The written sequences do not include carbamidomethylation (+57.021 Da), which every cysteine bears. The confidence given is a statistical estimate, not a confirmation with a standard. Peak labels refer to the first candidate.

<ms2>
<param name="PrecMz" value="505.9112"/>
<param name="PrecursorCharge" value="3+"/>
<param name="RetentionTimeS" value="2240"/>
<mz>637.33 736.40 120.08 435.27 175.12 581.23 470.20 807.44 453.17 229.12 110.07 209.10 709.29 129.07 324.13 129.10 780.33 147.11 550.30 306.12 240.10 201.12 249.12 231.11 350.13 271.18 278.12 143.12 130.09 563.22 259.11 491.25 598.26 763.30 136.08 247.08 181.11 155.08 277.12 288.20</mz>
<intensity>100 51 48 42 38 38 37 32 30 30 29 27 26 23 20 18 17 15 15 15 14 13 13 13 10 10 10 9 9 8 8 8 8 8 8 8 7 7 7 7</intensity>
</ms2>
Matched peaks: 110.07 (imm H), 120.08 (imm F), 175.12 (y1), 181.11 (a2), 209.10 (b2), 271.18 (y2-NH3), 288.20 (y2), 306.12 (b3-H2O), 324.13 (b3), 350.13 (int. SDF), 435.27 (y3), 453.17 (b4), 550.30 (y4), 563.22 (b5-H2O), 581.23 (b5), 637.33 (y5), 709.29 (b6), 736.40 (y6), 763.30 (b7-NH3), 780.33 (b7), 807.44 (y7)
Candidates:
#1 HADEQQAVSDFIR (prob. 0.99)
Formula: C64H98N20O23; Calculated mass: 1514.7114 Da; Mass error: +0.3 ppm; Matched intensity: 69%; Protein: Ribose import ATP-binding protein RbsA 1 (rbsA1, Q8XAW7); Organism: Escherichia coli

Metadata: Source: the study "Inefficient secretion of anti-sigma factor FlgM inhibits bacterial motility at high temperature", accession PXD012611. The biological source of the sample is Escherichia coli. Conditions of this sample: run type: fraction series; material: cells; pool: peptides of all growth temperatures (37°C and 42°C); extract: high pH reversed-phase peptide fraction. The proteins underwent trypsin digestion. Instrument: Q Exactive.